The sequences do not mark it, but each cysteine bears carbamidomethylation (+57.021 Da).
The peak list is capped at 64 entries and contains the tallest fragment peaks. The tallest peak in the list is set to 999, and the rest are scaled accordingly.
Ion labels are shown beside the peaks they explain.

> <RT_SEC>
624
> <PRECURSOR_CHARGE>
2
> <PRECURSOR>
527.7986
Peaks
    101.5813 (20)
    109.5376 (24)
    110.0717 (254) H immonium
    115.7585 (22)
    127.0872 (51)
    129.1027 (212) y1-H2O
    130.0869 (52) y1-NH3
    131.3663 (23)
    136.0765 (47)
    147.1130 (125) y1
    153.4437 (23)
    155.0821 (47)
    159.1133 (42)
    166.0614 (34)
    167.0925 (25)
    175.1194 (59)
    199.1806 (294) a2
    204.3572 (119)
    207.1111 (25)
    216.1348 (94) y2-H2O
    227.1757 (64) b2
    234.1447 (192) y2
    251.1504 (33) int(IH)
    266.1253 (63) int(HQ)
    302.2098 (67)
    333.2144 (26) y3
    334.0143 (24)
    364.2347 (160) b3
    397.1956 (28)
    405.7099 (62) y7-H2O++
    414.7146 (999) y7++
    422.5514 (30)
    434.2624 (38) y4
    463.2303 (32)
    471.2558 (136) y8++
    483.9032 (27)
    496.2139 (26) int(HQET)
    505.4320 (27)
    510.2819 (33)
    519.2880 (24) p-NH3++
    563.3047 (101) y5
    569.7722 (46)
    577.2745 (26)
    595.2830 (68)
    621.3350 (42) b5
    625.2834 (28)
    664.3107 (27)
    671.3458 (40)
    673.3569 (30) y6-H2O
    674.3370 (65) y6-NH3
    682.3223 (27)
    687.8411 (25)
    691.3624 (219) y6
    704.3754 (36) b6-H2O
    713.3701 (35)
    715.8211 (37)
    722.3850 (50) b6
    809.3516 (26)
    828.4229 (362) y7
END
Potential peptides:
1. IIHQETVSK (0.99)
PTMs: none | Chemical formula: C46H79N13O15 | Calculated mass: 1053.5819 Da | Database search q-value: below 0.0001 | Source protein: Protein-L-isoaspartate O-methyltransferase domain-containing protein 2 (PCMTD2, Q9NV79) | Protein positions: 258-266 | Species: Homo sapiens | Neutral mass: 1053.583 Da | Residues whose order the peaks leave open: none

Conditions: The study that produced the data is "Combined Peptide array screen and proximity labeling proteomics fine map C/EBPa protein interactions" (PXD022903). Biological source: Homo sapiens. Recorded for this sample: strain: NB4; material: cells; extract: neutravidin pulldown of biotinylated proteins; method: BioID, label-free DDA, Q Exactive HF-X. Digested with trypsin. Peptides were fragmented with HCD.